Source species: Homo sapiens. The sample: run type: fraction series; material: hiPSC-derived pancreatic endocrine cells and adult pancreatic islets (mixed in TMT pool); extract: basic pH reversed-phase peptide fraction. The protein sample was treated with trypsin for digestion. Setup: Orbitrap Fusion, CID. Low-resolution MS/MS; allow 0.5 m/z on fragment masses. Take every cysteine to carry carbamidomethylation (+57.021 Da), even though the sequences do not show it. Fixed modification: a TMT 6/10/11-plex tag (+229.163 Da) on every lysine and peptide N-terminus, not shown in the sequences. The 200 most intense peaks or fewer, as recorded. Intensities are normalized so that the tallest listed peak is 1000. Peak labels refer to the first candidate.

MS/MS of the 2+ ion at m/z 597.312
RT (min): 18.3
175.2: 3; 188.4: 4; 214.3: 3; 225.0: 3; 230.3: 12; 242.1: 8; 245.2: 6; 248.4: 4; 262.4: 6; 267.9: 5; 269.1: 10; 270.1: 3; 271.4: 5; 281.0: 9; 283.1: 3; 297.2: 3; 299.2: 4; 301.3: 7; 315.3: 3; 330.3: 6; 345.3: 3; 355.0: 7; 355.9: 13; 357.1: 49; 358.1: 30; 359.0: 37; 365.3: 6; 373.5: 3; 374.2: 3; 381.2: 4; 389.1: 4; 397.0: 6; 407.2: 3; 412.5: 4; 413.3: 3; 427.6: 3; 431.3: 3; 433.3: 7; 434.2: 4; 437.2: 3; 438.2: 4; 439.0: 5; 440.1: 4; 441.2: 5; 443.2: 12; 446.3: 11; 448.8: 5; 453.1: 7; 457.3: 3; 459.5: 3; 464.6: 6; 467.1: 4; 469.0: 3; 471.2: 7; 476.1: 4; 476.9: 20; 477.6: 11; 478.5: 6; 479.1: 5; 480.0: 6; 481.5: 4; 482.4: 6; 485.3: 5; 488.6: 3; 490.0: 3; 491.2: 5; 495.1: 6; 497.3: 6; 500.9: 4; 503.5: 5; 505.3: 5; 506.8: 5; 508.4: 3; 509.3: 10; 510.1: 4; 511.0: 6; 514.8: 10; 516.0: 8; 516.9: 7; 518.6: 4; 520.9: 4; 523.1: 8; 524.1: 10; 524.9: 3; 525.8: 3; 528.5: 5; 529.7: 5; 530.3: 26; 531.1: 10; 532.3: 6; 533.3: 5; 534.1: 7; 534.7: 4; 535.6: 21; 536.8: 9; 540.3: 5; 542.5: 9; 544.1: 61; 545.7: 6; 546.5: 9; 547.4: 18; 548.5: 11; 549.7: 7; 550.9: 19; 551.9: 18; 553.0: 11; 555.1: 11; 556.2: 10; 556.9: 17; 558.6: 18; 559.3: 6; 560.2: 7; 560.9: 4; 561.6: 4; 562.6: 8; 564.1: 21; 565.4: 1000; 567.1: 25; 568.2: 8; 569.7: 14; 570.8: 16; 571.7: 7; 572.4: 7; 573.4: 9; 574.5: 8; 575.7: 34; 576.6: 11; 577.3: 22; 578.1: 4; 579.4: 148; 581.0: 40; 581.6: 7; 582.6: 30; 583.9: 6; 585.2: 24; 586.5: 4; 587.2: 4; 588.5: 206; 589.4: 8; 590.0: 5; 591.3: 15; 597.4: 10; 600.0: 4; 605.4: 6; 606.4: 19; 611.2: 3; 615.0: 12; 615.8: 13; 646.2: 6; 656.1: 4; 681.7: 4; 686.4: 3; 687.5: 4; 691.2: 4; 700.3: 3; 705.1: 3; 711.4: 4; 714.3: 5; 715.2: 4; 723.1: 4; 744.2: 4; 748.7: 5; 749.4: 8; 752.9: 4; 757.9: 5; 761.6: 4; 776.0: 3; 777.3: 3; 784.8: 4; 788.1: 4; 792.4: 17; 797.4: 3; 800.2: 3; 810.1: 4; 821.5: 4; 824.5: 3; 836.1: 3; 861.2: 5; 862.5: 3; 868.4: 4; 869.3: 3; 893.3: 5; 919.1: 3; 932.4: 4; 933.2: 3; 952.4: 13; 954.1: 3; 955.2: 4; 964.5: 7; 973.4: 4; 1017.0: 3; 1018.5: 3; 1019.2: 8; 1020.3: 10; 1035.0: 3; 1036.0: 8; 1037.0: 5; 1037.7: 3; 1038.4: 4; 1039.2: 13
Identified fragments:
m/z 577.3: y5-NH3+
m/z 588.5: prec-H2O++
m/z 578.1: y5-NH3+ iso1
Top hit: AGLENM(+15.99)ASR
Confidence in the match: 0.45
Alternatives: nothing close
Observed mass: 1192.609 Da